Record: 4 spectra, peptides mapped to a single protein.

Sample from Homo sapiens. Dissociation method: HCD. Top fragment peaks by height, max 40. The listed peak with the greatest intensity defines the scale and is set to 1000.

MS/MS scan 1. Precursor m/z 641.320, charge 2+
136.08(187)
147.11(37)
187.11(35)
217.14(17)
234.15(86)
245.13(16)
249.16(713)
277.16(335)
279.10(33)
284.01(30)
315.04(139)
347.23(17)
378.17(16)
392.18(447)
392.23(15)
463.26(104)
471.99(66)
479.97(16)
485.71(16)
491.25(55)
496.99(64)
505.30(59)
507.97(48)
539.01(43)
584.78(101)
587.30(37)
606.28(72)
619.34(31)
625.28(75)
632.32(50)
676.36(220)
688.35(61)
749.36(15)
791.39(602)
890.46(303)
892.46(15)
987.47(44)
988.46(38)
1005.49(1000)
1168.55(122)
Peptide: LYDVDGNGTISK
ID confidence: confident
Annotated peaks: 1005.49 = y10, 249.16 = a2, 791.39 = y8, 392.18 = b3, 277.16 = b2, 890.46 = y9, 676.36 = y7, 136.08 = imm. Y, 1168.55 = y11, 463.26 = a4, 584.78 = y11++, 234.15 = y2, 606.28 = b5, 505.30 = y5, 491.25 = b4, 632.32 = prec-H2O++, 987.47 = y10-H2O, 988.46 = y10-NH3, 147.11 = y1, 279.10 = internal YD, 619.34 = y6, 347.23 = y3, 378.17 = internal YDV

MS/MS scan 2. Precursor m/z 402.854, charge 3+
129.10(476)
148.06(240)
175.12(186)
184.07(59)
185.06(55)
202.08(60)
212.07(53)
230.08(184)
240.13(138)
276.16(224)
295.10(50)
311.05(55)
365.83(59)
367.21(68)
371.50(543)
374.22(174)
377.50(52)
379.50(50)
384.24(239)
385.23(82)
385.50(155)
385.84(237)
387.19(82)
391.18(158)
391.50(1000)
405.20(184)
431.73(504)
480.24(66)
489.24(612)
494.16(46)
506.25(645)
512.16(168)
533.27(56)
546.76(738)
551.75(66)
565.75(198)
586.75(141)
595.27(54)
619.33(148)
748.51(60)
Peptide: NDDDKLTEKE
ID confidence: confident
Annotated peaks: 546.76 = y9++, 506.25 = y4, 489.24 = y8++, 431.73 = y7++, 148.06 = y1, 276.16 = y2, 230.08 = b2, 405.20 = y3, 374.22 = y6++, 619.33 = y5, 387.19 = y3-H2O, 480.24 = y8-H2O++, 202.08 = a2, 212.07 = b2-H2O

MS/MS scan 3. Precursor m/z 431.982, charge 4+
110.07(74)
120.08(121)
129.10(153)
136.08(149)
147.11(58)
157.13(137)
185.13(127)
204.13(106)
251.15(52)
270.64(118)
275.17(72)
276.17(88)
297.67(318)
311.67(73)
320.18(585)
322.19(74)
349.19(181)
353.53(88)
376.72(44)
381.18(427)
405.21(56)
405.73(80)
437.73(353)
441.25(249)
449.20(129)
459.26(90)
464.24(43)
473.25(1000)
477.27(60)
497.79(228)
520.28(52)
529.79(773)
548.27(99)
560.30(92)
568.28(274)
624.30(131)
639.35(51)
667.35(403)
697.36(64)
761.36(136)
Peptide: FKEYVIALHM[+15.9949]TTAGK
ID confidence: confident
Annotated peaks: 473.25 = y9++, 529.79 = y10++, 381.18 = y7++, 667.35 = b5, 437.73 = y8++, 568.28 = b4, 441.25 = y9-CH4SO++, 497.79 = y10-CH4SO++, 349.19 = y7-CH4SO++, 129.10 = y1-H2O, 136.08 = imm. Y, 157.13 = internal IA-CO, 761.36 = y7, 624.30 = y6, 185.13 = internal IA, 120.08 = imm. F, 204.13 = y2, 560.30 = y6-CH4SO, 459.26 = y5-H2O, 353.53 = y10+++, 276.17 = b2, 405.73 = y8-CH4SO++, 322.19 = internal ALH, 110.07 = imm. H, 275.17 = y3, 697.36 = y7-CH4SO, 477.27 = y5, 147.11 = y1, 405.21 = b3, 251.15 = internal LH, 520.28 = internal KEYV, 639.35 = a5, 464.24 = y9-H2O++

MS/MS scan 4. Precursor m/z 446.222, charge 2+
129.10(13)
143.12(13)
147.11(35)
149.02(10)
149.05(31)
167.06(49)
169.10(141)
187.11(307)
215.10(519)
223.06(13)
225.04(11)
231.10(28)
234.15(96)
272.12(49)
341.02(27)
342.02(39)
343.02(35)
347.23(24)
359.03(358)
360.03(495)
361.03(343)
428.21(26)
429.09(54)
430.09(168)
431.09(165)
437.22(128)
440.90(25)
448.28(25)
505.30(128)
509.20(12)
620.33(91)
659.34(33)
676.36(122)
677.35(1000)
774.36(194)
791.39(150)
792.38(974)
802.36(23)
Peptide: VDGN[+0.9840]GTISK
ID confidence: fairly confident
Annotated peaks: 677.35 = y7, 792.38 = y8, 215.10 = b2, 187.11 = a2, 774.36 = y8-H2O, 437.22 = prec-H2O++, 505.30 = y5, 234.15 = y2, 620.33 = y6, 272.12 = b3, 147.11 = y1, 659.34 = y7-H2O, 448.28 = y4, 347.23 = y3, 129.10 = y1-H2O

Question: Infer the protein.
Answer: Recoverin (RCVRN, P35243).

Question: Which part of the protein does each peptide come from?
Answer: FKEYVIALHMTTAGK (83-97), LYDVDGNGTISK (108-119), VDGNGTISK (111-119), NDDDKLTEKE (162-171).

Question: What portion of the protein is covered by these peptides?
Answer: Coverage by residue: 37 of 200 (18%).